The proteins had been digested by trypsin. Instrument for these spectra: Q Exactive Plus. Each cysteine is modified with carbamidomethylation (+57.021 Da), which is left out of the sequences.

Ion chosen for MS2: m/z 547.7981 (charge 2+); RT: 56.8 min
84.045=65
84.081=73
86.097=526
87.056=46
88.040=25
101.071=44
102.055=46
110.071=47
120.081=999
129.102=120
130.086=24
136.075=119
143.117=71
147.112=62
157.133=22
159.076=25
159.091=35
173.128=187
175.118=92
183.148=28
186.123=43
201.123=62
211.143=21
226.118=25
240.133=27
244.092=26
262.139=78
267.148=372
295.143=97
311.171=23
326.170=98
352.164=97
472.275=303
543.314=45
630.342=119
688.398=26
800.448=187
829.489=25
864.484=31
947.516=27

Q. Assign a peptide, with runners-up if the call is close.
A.
1. FFGISAPLDK (confident)

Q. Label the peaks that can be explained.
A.
ion	m/z
immonium F	120.081
immonium L/I	86.097
a2	267.148
y4	472.275
y8	800.448
int IS-CO	173.128
y1-H2O	129.102
y6	630.342
int PLD	326.170
b3	352.164
b2	295.143
y2	262.139
immonium K-NH3	84.081
int IS	201.123
y1	147.112
y5	543.314
int PL-CO	183.148
y9	947.516
immonium D	88.040
int SA	159.076
y1-NH3	130.086
int PL	211.143

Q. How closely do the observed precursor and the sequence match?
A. Theory gives m/z 547.7977; the error is then +0.8 ppm.